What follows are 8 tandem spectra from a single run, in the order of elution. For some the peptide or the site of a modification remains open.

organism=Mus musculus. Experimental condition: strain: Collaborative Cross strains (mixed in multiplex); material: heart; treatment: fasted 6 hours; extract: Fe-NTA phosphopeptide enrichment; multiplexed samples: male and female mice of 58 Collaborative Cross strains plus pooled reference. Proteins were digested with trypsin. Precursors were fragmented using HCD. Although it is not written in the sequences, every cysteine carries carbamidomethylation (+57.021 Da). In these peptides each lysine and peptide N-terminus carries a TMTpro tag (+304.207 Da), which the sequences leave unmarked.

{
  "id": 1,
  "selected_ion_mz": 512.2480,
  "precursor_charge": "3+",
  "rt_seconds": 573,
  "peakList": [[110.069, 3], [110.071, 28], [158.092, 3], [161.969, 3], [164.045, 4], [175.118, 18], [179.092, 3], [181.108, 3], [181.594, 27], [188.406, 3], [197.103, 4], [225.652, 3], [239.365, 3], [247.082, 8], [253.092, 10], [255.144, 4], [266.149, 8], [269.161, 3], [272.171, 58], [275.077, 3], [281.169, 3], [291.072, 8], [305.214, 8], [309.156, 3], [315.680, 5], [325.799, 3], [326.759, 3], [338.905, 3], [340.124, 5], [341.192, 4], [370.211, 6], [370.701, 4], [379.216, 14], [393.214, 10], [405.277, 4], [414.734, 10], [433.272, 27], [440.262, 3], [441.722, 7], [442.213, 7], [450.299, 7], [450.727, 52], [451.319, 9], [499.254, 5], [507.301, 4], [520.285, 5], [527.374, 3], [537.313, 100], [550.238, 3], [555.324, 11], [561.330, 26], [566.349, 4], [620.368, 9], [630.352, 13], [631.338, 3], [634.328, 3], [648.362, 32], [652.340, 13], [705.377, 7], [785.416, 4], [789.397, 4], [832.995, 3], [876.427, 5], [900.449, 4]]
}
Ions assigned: 110.071: Imm-H, 158.092: y1-NH3, 175.118: y1, 253.092: internal-HD, 255.144: y2-NH3, 269.161: y5-H3PO4 2+, 272.171: y2, 305.214: cleaved tag, 340.124: internal-SHD, 341.192: y3-H3PO4, 393.214: b4 2+, 405.277: a1, 433.272: b1, 440.262: y4-H3PO4, 441.722: b5-H2O 2+, 442.213: b5-NH3 2+, 450.727: b5 2+, 499.254: b6 2+, 537.313: y5-H3PO4, 561.330: b2, 620.368: a3, 630.352: b3-H2O, 631.338: b3-NH3, 648.362: b3, 652.340: y6-H3PO4, 785.416: b4, 789.397: y7-H3PO4, 876.427: y8-H3PO4, 900.449: b5
ID: QQSHDPVS[Phospho]PR - 99%

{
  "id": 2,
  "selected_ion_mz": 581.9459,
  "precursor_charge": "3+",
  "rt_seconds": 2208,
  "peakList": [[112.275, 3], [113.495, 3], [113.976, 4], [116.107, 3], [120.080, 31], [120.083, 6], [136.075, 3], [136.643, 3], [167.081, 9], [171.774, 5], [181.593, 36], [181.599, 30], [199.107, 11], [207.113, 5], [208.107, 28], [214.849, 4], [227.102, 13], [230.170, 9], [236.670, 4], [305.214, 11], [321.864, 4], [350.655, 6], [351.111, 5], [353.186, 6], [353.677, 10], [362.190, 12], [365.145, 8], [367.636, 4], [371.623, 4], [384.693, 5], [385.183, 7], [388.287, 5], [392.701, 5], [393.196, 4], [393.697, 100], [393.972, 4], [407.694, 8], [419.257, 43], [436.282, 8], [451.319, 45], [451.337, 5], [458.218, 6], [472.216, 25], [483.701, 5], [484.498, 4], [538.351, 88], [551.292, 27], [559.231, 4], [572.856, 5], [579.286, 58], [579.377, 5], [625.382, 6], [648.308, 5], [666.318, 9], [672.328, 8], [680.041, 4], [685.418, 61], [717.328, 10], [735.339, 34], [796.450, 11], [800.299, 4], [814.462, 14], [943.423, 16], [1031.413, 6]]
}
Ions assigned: 120.080: Imm-F, 199.107: internal-PE-CO, 227.102: internal-PE, 305.214: cleaved tag, 419.257: b1, 451.319: y1, 538.351: y2, 551.292: a2, 579.286: b2, 648.308: b3-H2O, 666.318: b3, 685.418: y3, 735.339: b4-H3PO4, 796.450: y4-H2O, 814.462: y4
ID: NCSS[Phospho]PEFSK - 98%

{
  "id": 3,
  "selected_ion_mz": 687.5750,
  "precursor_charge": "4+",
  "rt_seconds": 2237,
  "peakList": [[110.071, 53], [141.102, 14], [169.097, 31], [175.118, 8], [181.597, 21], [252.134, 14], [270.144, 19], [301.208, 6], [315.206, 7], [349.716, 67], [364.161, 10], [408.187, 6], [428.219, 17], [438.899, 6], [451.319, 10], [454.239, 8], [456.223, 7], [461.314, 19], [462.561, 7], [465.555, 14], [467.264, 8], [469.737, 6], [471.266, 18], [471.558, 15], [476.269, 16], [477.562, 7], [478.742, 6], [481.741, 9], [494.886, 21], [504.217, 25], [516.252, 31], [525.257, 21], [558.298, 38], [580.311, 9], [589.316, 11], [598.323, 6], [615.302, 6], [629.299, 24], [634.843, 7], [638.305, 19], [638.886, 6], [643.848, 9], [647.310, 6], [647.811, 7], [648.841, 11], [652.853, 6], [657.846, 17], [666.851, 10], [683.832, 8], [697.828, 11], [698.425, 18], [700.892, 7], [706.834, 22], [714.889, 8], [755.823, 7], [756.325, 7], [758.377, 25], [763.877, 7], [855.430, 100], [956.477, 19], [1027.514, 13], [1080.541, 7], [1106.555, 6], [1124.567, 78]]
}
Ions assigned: 110.071: Imm-H, 141.102: internal-PA-CO, 169.097: internal-PA, 175.118: y1, 252.134: internal-PAT-H2O, 270.144: internal-PAT, 315.206: b3 2+, 349.716: b4-H3PO4 2+, 364.161: internal-PEH, 428.219: y8 2+, 454.239: y4-NH3, 461.314: b1, 469.737: y9-H2O 2+, 471.266: y4, 478.742: y9 2+, 481.741: b6-H3PO4 2+, 504.217: b10 3+, 525.257: b7-H3PO4 2+, 558.298: y5, 638.305: b9-H3PO4 2+, 698.425: b4-H3PO4, 706.834: b10-H3PO4 2+, 755.823: b10 2+, 756.325: b10 2+ M+1, 758.377: y7, 855.430: y8, 956.477: y9, 1027.514: y10, 1106.555: y11-H2O, 1124.567: y11
ID: RPAS[Phospho]PS[Phospho]SPEHLPATPAESPAQR - 60%; RPAS[Phospho]PSS[Phospho]PEHLPATPAESPAQR - 40%

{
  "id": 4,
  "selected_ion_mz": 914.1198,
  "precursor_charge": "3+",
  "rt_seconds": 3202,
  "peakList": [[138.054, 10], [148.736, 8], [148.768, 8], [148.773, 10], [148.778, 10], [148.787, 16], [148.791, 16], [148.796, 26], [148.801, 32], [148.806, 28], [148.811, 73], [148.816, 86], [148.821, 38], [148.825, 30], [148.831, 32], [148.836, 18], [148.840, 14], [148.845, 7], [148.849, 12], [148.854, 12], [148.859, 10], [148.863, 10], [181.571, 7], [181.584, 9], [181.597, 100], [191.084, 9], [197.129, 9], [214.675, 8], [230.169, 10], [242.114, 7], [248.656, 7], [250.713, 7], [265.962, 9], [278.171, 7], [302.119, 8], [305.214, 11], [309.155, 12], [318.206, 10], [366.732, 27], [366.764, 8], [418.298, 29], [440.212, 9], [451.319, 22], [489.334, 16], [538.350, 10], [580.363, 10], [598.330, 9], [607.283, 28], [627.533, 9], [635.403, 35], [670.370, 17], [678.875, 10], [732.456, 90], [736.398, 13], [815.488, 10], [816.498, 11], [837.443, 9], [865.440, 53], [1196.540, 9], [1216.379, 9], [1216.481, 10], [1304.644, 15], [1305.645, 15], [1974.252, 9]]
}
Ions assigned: 305.214: cleaved tag, 309.155: internal-PPN, 318.206: y3 2+, 366.732: y4 2+, 418.298: b1, 440.212: internal-PVQD, 451.319: y1, 489.334: b2, 538.350: y2, 635.403: y3, 732.456: y4, 736.398: b4, 815.488: y5-H3PO4, 837.443: a5, 865.440: b5, 1304.644: b9, 1305.645: b9 M+1
ID: IASCEPVQDPPNSQT[Phospho]PPSK - 85%; IASCEPVQDPPNS[Phospho]QTPPSK - 15%

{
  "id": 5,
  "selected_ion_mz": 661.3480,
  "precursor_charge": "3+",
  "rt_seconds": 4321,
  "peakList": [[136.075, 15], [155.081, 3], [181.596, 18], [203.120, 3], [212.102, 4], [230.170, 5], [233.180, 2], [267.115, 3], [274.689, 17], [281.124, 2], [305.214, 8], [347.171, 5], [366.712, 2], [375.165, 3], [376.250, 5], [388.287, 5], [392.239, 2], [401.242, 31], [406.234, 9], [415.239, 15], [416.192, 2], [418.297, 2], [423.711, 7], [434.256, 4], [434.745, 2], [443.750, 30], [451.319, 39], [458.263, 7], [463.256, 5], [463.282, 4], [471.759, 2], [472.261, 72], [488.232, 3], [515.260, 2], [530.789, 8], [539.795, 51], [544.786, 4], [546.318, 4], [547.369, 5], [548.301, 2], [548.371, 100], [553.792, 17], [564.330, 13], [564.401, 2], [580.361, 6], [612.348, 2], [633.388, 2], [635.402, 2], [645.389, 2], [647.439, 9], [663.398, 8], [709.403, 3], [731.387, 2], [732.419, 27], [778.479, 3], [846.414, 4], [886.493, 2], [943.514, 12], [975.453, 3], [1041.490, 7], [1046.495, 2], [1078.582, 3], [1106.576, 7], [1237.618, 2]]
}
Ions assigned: 136.075: Imm-Y, 155.081: internal-PG, 212.102: internal-PGG, 274.689: y2 2+, 305.214: cleaved tag, 375.165: internal-PGGY, 376.250: b1, 451.319: y1, 463.282: b2, 546.318: b3-H2O, 548.371: y2, 564.330: b3, 635.402: a4, 645.389: b4-H2O, 647.439: y3, 663.398: b4, 732.419: b5-H3PO4, 778.479: y4, 886.493: b7-H3PO4, 943.514: b8-H3PO4, 1041.490: b8, 1106.576: b9-H3PO4, 1237.618: b10-H3PO4
ID: ASTVS[Phospho]PGGYMVPK - 99%

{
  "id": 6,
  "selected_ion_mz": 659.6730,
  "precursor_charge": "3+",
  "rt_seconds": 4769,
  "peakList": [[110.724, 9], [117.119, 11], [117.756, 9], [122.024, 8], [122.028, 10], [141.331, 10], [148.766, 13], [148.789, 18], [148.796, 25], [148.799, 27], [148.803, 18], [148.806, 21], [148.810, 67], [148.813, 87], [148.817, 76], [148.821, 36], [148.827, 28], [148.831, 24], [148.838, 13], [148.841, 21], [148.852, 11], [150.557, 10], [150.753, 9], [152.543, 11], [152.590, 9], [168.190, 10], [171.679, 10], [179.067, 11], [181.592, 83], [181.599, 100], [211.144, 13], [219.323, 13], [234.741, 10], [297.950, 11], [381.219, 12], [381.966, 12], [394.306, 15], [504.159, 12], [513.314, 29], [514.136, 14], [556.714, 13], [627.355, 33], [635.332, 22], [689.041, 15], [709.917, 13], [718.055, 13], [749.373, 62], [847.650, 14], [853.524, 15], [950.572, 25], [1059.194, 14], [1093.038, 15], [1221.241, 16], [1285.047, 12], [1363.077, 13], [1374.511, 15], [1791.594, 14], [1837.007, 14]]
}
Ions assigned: 513.314: y5, 627.355: y6, 635.332: b4, 749.373: b5, 853.524: y8, 950.572: y9
ID: EGSGNPT[Phospho]PLINPLAGR - 90%

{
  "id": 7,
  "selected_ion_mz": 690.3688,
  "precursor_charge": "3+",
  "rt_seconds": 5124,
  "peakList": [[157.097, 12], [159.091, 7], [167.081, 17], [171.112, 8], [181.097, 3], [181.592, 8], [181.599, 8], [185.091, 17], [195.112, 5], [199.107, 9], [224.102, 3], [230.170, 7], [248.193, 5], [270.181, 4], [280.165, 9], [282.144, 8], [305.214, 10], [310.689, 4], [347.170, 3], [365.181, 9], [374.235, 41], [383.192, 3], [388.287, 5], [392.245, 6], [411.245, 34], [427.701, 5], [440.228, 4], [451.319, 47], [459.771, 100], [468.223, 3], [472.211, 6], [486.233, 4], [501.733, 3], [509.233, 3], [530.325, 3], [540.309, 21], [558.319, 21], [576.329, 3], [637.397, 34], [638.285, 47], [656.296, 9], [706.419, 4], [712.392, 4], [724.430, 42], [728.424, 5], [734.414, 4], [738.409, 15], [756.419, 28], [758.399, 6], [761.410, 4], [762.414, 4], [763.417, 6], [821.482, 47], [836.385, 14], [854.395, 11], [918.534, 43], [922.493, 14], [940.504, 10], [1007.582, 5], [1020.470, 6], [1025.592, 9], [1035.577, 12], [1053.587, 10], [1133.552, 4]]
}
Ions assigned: 157.097: internal-PS-CO, 159.091: Imm-W, 167.081: internal-PS-H2O, 171.112: internal-PT-CO, 181.097: internal-PT-H2O, 185.091: internal-PS, 195.112: internal-PP, 199.107: internal-PT, 282.144: internal-PSP, 305.214: cleaved tag, 310.689: y2-NH3 2+, 383.192: internal-PSPT, 411.245: y4 2+, 451.319: y1, 459.771: y5 2+, 468.223: internal-PPSW, 472.211: b1, 558.319: b3-H3PO4, 637.397: y2, 638.285: b3-H2O, 656.296: b3, 706.419: y3-H2O, 724.430: y3, 756.419: b5-H3PO4, 821.482: y4, 836.385: b5-H2O, 854.395: b5, 918.534: y5, 940.504: b7-H3PO4, 1020.470: b7-H2O, 1053.587: b8-H3PO4, 1133.552: b8-H2O
ID: S[Phospho]PSPTPSLPPSWK - 95%

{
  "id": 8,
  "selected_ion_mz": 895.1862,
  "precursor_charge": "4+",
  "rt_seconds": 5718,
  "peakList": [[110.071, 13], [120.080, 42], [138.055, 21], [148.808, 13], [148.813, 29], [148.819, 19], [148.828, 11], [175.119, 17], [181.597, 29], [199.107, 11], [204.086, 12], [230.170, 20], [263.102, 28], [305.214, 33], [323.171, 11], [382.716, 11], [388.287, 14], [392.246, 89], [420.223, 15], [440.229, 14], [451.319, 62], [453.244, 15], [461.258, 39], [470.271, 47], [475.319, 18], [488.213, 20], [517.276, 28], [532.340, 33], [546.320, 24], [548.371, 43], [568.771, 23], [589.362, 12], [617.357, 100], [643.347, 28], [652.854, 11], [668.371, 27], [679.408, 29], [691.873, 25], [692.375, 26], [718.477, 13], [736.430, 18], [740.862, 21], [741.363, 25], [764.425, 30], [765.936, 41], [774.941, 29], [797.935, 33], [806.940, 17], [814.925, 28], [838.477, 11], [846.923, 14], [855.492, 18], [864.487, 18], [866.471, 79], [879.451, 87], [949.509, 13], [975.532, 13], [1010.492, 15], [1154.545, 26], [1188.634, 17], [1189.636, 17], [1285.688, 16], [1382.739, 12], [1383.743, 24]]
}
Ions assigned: 120.080: Imm-F, 175.119: y1, 199.107: internal-PT, 263.102: internal-FD, 305.214: cleaved tag, 392.246: b1, 453.244: y4-NH3, 470.271: y4, 488.213: internal-PGAFD, 546.320: b3, 589.362: a4, 617.357: b4, 643.347: y13-H3PO4 2+, 668.371: y6, 691.873: y14-H3PO4 2+, 692.375: y14-H3PO4 2+ M+1, 736.430: a5, 740.862: y14 2+, 741.363: y14 2+ M+1, 764.425: b5, 866.471: y8, 879.451: b6, 949.509: y9-H3PO4, 1010.492: b7, 1154.545: b9, 1188.634: y12-H3PO4, 1189.636: y12-H3PO4 M+1, 1285.688: y13-H3PO4, 1382.739: y14-H3PO4
ID: SPGAFDMSGVGGSLAESVGSPPPAAT[Phospho]PTPTPPTR - 90%